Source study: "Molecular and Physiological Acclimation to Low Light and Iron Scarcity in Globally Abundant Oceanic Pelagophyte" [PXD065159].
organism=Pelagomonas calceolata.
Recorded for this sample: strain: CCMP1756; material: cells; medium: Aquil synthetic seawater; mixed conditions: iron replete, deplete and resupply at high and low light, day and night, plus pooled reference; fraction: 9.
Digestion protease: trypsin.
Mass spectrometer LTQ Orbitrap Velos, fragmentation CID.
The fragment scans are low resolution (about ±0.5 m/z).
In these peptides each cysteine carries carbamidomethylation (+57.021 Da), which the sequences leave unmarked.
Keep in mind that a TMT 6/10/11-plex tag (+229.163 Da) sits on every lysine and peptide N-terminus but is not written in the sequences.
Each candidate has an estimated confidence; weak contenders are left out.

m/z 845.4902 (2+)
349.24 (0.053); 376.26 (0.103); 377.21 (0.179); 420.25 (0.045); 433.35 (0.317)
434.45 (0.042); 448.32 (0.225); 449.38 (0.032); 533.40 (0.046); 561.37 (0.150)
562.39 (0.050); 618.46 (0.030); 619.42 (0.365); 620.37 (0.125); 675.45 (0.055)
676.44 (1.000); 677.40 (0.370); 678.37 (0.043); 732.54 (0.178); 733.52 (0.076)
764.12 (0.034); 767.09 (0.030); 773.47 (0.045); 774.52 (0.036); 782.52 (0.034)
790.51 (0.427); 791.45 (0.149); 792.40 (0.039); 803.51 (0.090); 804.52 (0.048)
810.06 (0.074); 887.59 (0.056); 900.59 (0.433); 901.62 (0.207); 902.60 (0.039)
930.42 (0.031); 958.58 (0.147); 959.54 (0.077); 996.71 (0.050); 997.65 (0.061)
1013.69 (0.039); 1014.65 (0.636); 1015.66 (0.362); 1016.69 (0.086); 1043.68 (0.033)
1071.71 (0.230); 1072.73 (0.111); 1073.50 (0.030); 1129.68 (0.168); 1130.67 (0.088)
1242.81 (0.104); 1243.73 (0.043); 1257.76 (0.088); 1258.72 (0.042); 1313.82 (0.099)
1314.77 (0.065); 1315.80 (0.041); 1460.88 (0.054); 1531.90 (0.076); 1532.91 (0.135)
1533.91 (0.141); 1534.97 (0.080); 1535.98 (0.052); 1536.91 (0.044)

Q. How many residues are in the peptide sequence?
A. The peptide has 11 residues.

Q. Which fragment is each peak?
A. [(349.24, "a1+"), (376.26, "y1+"), (377.21, "b1+"), (420.25, "a2+"), (433.35, "y2+"), (434.45, "y2+ iso1"), (448.32, "b2+"), (449.38, "b2+ iso1"), (533.40, "a3+"), (561.37, "b3+"), (562.39, "b3+ iso1"), (619.42, "y3+"), (620.37, "y3+ iso1"), (676.44, "b4+"), (677.40, "b4+ iso1"), (732.54, "y4+"), (733.52, "y4+ iso1"), (773.47, "b5-NH3+"), (790.51, "b5+"), (791.45, "b5+ iso1"), (803.51, "y5+"), (804.52, "y5+ iso1"), (887.59, "b6+"), (900.59, "y6+"), (901.62, "y6+ iso1"), (958.58, "b7+"), (959.54, "b7+ iso1"), (996.71, "y7-H2O+"), (997.65, "y7-NH3+"), (1014.65, "y7+"), (1015.66, "y7+ iso1"), (1043.68, "a8+"), (1071.71, "b8+"), (1072.73, "b8+ iso1"), (1129.68, "y8+"), (1130.67, "y8+ iso1"), (1242.81, "y9+"), (1243.73, "y9+ iso1"), (1257.76, "b9+"), (1258.72, "b9+ iso1"), (1313.82, "y10+"), (1314.77, "b10+"), (1315.80, "b10+ iso1")]

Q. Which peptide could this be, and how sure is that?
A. FALDNPALWGK
Conf.: near certain, 99%

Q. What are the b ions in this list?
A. b1, b2, b3, b4, b5, b6, b7, b8, b9 and b10.

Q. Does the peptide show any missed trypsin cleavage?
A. No.

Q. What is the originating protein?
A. Sugar phosphate transporter domain-containing protein (PECAL_2P13360, A0A8J2SJG9), residues 275 to 285.